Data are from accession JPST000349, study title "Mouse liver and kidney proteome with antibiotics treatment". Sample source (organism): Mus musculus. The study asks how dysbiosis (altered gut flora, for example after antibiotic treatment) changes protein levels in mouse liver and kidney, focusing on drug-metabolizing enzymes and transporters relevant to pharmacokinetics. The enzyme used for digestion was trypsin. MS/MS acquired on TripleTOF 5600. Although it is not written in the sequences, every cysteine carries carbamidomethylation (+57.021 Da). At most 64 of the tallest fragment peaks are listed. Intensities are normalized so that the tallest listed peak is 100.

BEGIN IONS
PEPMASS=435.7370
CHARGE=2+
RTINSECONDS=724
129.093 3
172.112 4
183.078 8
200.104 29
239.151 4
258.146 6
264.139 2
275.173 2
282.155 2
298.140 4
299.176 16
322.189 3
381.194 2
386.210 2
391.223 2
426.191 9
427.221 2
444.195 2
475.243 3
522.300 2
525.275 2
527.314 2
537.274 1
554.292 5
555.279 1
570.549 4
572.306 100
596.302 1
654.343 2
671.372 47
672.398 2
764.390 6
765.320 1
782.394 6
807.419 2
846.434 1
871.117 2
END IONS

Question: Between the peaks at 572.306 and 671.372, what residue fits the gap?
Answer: gap=99.066; residue=valine (V); residue mass=99.068

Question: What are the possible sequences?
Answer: AQVPAEQK
Chance of being right: 99%

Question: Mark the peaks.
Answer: 572.306 [y5] | 671.372 [y6] | 200.104 [b2] | 299.176 [b3] | 183.078 [b2-NH3] | 258.146 [y2-NH3] | 782.394 [y7-NH3] | 554.292 [y5-H2O] | 298.140 [int. PAE] | 475.243 [y4] | 386.210 [y3-H2O] | 275.173 [y2] | 654.343 [y6-NH3] | 427.221 [prec-NH3(2+)] | 596.302 [b6] | 555.279 [y5-NH3]